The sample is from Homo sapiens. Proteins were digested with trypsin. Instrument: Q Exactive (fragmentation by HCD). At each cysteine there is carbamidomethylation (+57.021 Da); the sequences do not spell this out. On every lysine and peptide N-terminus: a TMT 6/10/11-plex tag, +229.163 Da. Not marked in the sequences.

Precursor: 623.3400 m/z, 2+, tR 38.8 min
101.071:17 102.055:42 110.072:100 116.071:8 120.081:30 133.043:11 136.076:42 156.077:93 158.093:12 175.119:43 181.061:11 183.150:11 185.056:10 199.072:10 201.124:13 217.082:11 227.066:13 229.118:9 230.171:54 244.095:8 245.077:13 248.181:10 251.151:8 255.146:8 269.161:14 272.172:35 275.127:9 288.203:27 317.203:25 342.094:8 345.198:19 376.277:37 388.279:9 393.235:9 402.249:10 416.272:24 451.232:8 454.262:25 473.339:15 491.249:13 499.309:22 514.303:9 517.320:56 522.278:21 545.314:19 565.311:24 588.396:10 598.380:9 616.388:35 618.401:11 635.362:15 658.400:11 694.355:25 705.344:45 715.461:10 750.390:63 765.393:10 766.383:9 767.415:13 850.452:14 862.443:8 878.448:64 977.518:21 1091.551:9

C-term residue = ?
H (histidine).

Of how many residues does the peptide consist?
8 residues in total.

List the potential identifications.
YELDQVLH
Est. probability: 99%

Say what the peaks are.
101.071	Q immonium
102.055	E immonium
110.072	H immonium
136.076	Y immonium
156.077	y1
230.171	cleaved tag
251.151	y2-H2O
269.161	y2
393.235	b1
522.278	b2
635.362	b3
750.390	b4
850.452	a5
878.448	b5
977.518	b6